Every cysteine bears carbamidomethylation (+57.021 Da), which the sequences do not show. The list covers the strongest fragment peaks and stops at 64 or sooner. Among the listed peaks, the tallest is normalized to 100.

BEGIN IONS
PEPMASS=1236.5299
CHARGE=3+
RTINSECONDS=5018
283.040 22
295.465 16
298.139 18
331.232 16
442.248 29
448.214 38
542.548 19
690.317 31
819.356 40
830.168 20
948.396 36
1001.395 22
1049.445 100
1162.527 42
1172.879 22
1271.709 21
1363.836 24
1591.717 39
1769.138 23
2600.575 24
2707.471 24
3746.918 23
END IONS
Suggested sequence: TEPAECNGAAAEEAATADTGAQSDNLLTEENQSEGR
Probability correct: 0.60
Precursor neutral mass: 3706.568 Da
Peak identities: 298.139 (EPA internal); 448.214 (y4); 690.317 (y6); 819.356 (y7); 948.396 (y8); 1001.395 (b10); 1049.445 (y9); 1162.527 (y10); 1591.717 (y14)

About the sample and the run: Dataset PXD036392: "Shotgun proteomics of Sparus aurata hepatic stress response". Sample origin: Sparus aurata. Enzyme used for proteolysis: trypsin. Acquisition instrument: Q Exactive.